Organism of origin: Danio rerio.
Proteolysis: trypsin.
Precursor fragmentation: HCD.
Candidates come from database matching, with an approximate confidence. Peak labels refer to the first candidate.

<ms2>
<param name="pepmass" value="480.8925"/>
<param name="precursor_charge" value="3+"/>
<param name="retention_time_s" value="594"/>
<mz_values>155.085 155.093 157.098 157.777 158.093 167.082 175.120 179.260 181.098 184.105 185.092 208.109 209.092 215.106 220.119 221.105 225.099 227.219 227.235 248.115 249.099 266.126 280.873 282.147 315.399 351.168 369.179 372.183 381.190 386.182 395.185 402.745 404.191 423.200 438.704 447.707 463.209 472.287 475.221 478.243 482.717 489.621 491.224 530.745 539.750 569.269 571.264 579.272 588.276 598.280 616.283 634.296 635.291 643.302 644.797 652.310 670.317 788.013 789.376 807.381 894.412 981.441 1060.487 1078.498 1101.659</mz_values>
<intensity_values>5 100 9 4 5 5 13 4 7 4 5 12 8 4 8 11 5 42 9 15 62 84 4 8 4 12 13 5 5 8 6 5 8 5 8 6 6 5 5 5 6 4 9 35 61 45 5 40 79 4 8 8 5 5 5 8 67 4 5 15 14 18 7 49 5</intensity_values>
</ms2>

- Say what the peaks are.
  {"internal-PS-CO": 157.098, "y1-NH3": 158.093, "internal-PS-H2O": 167.082, "y1": 175.120, "internal-PS": 185.092, "internal-SH": 225.099, "b2-H2O": 248.115, "b2-NH3": 249.099, "b2": 266.126, "internal-PPS": 282.147, "internal-PPSS": 369.179, "b7²⁺": 386.182, "y7-H2O²⁺": 395.185, "y7²⁺": 404.191, "y8-H2O²⁺": 438.704, "y8²⁺": 447.707, "parent-NH3³⁺": 475.221, "y9²⁺": 491.224, "y10-H2O²⁺": 530.745, "y10²⁺": 539.750, "y5": 569.269, "y11-H2O²⁺": 579.272, "y11²⁺": 588.276, "b6-H2O": 616.283, "b6": 634.296, "y12-H2O²⁺": 643.302, "y12²⁺": 652.310, "y6": 670.317, "y7": 807.381, "y8": 894.412, "y9": 981.441, "y10-H2O": 1060.487, "y10": 1078.498}

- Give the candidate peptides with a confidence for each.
  #1 HQPPSSHTSSGYR - 0.99